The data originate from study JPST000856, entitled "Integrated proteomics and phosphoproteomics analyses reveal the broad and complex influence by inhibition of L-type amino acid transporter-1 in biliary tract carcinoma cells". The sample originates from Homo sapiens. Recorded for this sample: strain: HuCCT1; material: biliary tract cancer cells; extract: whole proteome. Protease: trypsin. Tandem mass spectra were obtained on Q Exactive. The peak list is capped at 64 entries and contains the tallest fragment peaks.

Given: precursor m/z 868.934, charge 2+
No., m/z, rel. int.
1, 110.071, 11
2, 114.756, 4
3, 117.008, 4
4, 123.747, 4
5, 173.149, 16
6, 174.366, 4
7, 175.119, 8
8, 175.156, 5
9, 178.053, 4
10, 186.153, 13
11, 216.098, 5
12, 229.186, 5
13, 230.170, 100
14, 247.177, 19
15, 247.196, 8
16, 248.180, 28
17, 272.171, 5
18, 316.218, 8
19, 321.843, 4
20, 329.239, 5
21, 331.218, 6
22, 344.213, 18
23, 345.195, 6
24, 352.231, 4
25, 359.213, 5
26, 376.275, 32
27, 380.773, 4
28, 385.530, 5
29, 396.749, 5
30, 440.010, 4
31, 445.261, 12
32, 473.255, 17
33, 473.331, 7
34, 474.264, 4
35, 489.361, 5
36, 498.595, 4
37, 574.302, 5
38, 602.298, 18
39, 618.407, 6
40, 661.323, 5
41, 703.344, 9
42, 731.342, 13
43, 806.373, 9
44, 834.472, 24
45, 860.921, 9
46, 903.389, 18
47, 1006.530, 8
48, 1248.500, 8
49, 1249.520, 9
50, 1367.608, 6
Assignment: [+229.1629]-NEEEGN[+0.9840]SEEIK[+229.1629] 99%
Modifications: a TMT 6/10/11-plex tag on the N-terminus, deamidation on N6 and a TMT 6/10/11-plex tag on K11
Molecular formula: C66[13C]8H119N15[15N]2O30
Bonds covered: 8 of 10
From protein: CAAX prenyl protease 1 homolog (ZMPSTE24, O75844)
Protein positions: 304-314
Taxon: Homo sapiens
Neutral mass: 1735.853 Da
Order not shown by the fragments: G5-N6, S7-E8
Marked peaks:
whole tag 230.170
a1 316.218
b1 344.213
y1 376.275
a2 445.261
b2 473.255
y2 489.361
a3 574.302
b3 602.298
y3 618.407
a4 703.344
b4 731.342
y5 834.472
b6 903.389
y7 1006.530
b9 1248.500